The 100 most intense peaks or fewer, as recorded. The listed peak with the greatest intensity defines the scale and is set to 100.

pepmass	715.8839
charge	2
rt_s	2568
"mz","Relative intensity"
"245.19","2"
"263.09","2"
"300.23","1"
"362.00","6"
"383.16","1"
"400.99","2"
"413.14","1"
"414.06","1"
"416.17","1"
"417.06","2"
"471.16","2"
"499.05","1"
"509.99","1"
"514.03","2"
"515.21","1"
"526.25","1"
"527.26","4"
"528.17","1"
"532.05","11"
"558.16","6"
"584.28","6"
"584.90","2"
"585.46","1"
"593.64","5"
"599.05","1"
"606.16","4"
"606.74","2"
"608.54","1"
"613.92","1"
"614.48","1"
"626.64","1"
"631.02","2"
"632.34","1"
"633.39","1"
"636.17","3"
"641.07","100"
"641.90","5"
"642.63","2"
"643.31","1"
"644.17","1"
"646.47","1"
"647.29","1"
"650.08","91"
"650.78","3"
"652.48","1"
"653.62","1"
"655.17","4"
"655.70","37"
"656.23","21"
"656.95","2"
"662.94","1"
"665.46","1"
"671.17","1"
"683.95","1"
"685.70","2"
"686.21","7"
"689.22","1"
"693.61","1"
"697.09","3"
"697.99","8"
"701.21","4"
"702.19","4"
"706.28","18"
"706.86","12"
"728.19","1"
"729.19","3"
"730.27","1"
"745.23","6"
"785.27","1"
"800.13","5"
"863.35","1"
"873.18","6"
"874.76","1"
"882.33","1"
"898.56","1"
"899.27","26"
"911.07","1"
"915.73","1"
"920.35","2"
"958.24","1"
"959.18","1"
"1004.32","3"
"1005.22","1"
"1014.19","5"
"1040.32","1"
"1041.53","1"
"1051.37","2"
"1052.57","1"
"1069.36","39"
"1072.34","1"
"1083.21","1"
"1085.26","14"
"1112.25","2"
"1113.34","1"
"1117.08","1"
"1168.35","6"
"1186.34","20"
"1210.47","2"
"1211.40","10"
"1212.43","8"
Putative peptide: FDVPVQNVDATIL
Confidence: 90%
Modified residues: none
Calculated mass: 1429.7453 Da
Mass error: +5.6 ppm
Intensity explained: 27%
Cleavages seen: 8 of 12
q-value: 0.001
From protein: Malate dehydrogenase (mdh, Q9HMV8)
Protein positions: 161-173
Protein's organism: Halobacterium salinarum
Measured neutral mass: 1429.753 Da
Termini: one end was not made by the enzyme
Peak identities:
* 362.00 = b3
* 532.05 = y5
* 558.16 = b5
* 686.21 = b6
* 706.86 = p-H2O^2
* 745.23 = y7
* 800.13 = b7
* 873.18 = y8
* 899.27 = b8
* 1014.19 = b9
* 1069.36 = y10
* 1085.26 = b10
* 1186.34 = b11

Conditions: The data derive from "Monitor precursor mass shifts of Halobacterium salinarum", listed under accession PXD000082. Species listed for the study: Halobacterium salinarum and Homo sapiens. The study monitors systematic precursor mass shifts in high-resolution LC-MS/MS proteomics data, using tryptic digests of Halobacterium salinarum NRC-1 lysates, including a gas vesicle-depleted lysate, and human lung adenocarcinoma cell line lysates. This run is a gas vesicle-depleted lysate of H. salinarum NRC-1. The sample: strain: NRC-1; material: gas vesicle-depleted cell lysate; medium: complex Halobacterium medium with trace metals (CM+). Protease used: trypsin. The fragmentation method was CID, and the measurements were made on LTQ Orbitrap. Fragments were measured at unit resolution, so match them within 0.5 m/z.